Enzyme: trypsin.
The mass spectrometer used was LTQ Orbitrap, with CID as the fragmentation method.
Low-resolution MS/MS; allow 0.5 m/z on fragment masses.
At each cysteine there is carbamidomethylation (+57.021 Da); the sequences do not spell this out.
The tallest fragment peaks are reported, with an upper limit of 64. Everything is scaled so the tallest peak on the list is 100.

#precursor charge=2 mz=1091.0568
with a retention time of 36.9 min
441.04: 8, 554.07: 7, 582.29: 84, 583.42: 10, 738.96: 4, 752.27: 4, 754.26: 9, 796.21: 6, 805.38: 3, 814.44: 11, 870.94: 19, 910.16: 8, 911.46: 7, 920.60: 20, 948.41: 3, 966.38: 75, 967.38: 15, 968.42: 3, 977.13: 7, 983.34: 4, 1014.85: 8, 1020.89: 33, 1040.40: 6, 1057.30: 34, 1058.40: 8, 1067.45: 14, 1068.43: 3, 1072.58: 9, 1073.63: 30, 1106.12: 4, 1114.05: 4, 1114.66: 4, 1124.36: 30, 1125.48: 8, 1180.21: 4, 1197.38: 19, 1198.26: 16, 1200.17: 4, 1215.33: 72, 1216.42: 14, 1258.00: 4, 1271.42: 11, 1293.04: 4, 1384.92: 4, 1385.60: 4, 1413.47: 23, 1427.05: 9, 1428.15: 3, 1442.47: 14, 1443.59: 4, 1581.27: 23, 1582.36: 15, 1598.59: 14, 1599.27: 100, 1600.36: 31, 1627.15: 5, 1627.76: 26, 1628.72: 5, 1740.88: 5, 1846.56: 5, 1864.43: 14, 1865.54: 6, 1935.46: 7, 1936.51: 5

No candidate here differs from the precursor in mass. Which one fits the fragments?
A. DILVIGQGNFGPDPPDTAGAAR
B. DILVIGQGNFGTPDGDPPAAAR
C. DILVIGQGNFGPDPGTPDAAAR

B. b and y ions matched in the spectrum: 20 for A, 26 for B and 20 for C.

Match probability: 99%
Explained peaks: {"y6": 582.29, "y8": 754.26, "y10": 966.38, "y11": 1067.45, "y12": 1124.36, "y13": 1271.42, "y14": 1385.60, "y15": 1442.47, "y17": 1627.76, "y17++": 814.44, "y18++": 870.94, "y19++": 920.60, "y20++": 977.13, "b4": 441.04, "b5": 554.07, "b8": 796.21, "b9": 910.16, "b10": 1057.30, "b11": 1114.66, "b12": 1215.33, "y10-H2O": 948.41, "y17-H2O++": 805.38, "y19-H2O++": 911.46, "b10-NH3": 1040.40, "b12-H2O": 1197.38, "b19-H2O": 1846.56, "y6 13C": 583.42, "y10 13C": 967.38, "b10 13C": 1058.40, "y11 13C": 1068.43, "y12 13C": 1125.48, "b12-H2O 13C": 1198.26, "b12 13C": 1216.42, "y15 13C": 1443.59, "y17 13C": 1628.72}